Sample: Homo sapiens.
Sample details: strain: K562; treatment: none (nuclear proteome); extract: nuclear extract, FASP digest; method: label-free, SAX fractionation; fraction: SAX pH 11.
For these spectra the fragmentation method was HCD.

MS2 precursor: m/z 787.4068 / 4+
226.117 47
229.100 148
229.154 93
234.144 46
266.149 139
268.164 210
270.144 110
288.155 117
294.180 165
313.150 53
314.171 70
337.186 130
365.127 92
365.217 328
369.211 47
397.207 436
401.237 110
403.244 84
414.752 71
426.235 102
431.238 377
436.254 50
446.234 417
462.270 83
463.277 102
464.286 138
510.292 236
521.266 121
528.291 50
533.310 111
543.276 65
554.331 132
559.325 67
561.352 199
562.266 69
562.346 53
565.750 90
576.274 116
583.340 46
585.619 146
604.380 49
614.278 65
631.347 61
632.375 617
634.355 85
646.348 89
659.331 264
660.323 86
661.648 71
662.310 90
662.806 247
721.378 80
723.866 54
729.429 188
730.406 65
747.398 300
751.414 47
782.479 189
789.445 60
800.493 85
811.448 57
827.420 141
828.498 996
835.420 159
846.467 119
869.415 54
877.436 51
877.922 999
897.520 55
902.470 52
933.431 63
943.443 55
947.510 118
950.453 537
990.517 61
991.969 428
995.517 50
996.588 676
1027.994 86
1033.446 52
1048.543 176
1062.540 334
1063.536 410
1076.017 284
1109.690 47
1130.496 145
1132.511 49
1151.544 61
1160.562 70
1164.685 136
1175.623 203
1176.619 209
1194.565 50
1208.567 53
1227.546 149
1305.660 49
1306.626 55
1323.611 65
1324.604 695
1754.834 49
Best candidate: VPAPPVAPVPAPAPMPPVHPPPPMEDEPTSK
Chance of being right: 0.98
Also possible: n/a
Mods: none | Elemental formula: C145H224N34O40S2 | Calculated monoisotopic mass: 3145.5981 Da | Mass error: +0.0 ppm | Intensity explained: 53% | Cleavages seen: 15 of 30 | Taxon: Homo sapiens | Precursor neutral mass: 3145.598 Da
Peak assignments:
ion	m/z
int. PM	229.100
y2	234.144
int. PAP	266.149
b3	268.164
int. PPV	294.180
int. PAPA	337.186
b4	365.217
int. PPVH	431.238
b5	462.270
int. PVAPV	464.286
int. PPVHP	528.291
int. PAPPVA	533.310
y5-18	543.276
y10^2	565.750
y16^3	585.619
a7	604.380
y11^2	614.278
b7	632.375
int. PMPPVH	659.331
y18^3	661.648
y12^2	662.806
b8	729.429
b9	828.498
y16-17^2	869.415
y16^2	877.922
y17^2	943.443
y18^2	991.969
b11	996.588
y9	1033.446
y20^2	1076.017
y10	1130.496
y22-17^2	1151.544
b13	1164.685
y11	1227.546
y12	1324.604
y16	1754.834